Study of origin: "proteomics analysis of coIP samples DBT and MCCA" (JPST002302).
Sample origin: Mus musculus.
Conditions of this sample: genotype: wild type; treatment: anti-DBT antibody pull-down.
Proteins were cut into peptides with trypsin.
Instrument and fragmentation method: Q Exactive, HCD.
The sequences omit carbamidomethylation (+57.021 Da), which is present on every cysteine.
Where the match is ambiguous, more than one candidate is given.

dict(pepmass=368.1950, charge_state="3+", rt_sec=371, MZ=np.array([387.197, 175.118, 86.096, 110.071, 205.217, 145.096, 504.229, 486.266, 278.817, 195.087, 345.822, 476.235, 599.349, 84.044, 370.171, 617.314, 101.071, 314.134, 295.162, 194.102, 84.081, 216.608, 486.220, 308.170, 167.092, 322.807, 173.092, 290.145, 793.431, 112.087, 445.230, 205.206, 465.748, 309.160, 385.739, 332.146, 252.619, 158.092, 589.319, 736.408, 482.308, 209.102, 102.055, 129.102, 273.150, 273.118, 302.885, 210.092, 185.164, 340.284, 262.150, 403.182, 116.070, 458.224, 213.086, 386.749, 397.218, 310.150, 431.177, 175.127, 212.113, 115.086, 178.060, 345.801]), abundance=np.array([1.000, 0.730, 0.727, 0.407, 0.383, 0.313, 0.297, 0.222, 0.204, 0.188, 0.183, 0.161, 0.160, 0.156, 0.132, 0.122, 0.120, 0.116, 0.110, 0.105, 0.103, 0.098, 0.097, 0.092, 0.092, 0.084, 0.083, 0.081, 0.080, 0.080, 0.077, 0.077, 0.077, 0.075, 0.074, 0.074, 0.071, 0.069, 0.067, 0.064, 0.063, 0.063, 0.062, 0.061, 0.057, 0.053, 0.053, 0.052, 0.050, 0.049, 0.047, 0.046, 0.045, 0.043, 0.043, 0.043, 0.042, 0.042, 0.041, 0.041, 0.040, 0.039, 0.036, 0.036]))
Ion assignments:
  175.118 y1+
  290.145 y2+
  387.197 y3+
  194.102 y3++
  486.266 y4+
  599.349 y5+
  736.408 y6+
  793.431 y7+
  397.218 y7++
  465.748 y8++
  173.092 b2+
  310.150 b3+
  504.229 b5+
  252.619 b5++
  617.314 b6+
  309.160 b6++
  158.092 y1-NH3+
  273.118 y2-NH3+
  370.171 y3-NH3+
  486.220 b5-H2O+
  145.096 a2+
  476.235 a5+
  589.319 a6+
  167.092 int HG-CO
  195.087 int HG
  209.102 int AH
  213.086 int PD
  308.170 int GHL
  332.146 int HGH
  403.182 int AHGH
  445.230 int HGHL
  86.096 immonium L/I
  110.071 immonium H
  112.087 immonium R-NH3
Peptide matches:
* TAHGHLVPDR | 99%
Modifications: none
Theoretical neutral mass: 1101.5679 Da
Precursor mass error: -4.3 ppm
Bonds covered: 8 of 9
From protein: Ryanodine receptor 2 (Ryr2, E9Q401)
Precursor neutral mass: 1101.563 Da
Stretches of unproven order: T1-A2